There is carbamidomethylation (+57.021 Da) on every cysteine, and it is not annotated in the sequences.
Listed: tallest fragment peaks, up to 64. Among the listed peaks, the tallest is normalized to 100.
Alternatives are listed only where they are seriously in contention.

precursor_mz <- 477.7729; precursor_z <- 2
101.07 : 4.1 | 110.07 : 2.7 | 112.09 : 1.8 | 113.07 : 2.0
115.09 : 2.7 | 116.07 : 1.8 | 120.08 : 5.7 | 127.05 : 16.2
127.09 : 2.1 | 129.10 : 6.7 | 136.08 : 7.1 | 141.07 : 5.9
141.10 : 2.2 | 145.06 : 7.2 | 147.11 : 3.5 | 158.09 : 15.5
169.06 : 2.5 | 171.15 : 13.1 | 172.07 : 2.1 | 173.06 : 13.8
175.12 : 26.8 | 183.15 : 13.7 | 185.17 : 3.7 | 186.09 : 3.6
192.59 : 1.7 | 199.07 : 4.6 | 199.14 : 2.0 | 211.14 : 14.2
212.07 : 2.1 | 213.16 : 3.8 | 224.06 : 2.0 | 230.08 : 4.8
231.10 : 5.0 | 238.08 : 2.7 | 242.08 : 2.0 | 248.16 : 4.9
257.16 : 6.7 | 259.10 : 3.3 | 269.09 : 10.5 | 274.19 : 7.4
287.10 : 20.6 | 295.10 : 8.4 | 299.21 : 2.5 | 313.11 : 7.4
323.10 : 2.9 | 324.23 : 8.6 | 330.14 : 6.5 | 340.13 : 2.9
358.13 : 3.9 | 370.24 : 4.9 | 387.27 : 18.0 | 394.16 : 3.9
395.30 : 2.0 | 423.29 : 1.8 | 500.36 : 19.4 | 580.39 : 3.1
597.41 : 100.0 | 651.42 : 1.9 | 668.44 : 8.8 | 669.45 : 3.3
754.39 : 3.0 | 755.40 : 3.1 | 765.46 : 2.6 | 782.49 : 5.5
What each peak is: 112.09 (immonium R-NH3), 145.06 (a2), 158.09 (y1-NH3), 173.06 (b2), 175.12 (y1), 183.15 (PI-CO internal), 185.17 (LV-CO internal), 186.09 (NA internal), 211.14 (PI internal), 213.16 (LV internal), 230.08 (DN internal), 257.16 (y2-NH3), 259.10 (a3), 269.09 (b3-H2O), 274.19 (y2), 287.10 (b3), 299.21 (y5++), 324.23 (PIL internal), 330.14 (a4), 340.13 (b4-H2O), 358.13 (b4), 370.24 (y3-NH3), 387.27 (y3), 500.36 (y4), 580.39 (y5-NH3), 597.41 (y5), 651.42 (y6-NH3), 668.44 (y6), 765.46 (y7-NH3), 782.49 (y7)
What it could be:
1. GDNAPILVR: confident, 99%
PTMs: none; Chemical formula: C41H71N13O13; Monoisotopic mass: 953.5294 Da; Mass error: +1.9 ppm

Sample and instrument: The sample was taken from Bordetella bronchiseptica. Protein digestion was performed with trypsin. The spectra were recorded on Q Exactive.